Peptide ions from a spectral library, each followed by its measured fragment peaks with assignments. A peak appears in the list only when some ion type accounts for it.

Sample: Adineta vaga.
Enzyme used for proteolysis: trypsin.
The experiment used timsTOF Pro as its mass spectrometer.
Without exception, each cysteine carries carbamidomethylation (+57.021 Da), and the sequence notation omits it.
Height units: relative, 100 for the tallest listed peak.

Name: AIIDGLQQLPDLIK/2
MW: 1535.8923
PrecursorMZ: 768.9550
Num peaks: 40
260.1996 3 y2
286.1405 10 internal-IDG
298.2113 5 b3
326.1726 5 internal-LPD
370.2091 4 internal-LQQ
373.2851 6 y3
399.2237 4 internal-IIDG
413.2413 4 b4
414.1992 3 internal-DGLQ
439.2563 7 internal-LPDL
452.2513 4 b5-H2O
470.2609 21 b5
488.3110 7 y4
555.3528 14 a6
583.3433 18 b6
585.3622 100 y5
620.3511 3 y11 2+
620.8536 3 y11 2+ 13C
667.8853 3 y12-H2O 2+
668.3892 6 y12-NH3 2+
676.8939 17 y12 2+
680.4304 3 y6-H2O
698.4451 40 y6
711.4053 8 b7
759.9419 3 p-H2O 2+
760.4474 5 p-NH3 2+
809.4752 14 y7-NH3
822.4391 4 b8-NH3
826.5015 39 y7
839.4598 18 b8
936.5467 3 y8-H2O
937.5352 19 y8-NH3
952.5441 11 b9
954.5590 50 y8
1067.6481 9 y9
1107.6425 3 y10-NH3
1124.6664 26 y10
1222.6707 3 y11-NH3
1239.6927 31 y11
1352.7841 6 y12
Chance of being right: 99%

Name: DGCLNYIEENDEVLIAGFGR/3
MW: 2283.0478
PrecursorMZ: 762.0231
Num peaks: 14
232.1360 9 y2
359.1173 8 internal-END
367.2221 16 y7 2+
436.2325 70 y4
507.2674 80 y5
560.2137 20 b5
620.3526 80 y6
706.2545 17 b6-NH3
723.2745 16 b6
733.4355 100 y7
832.4987 10 y8
961.5513 21 y9
965.3958 17 b8
1076.5756 8 y10
Chance of being right: 99%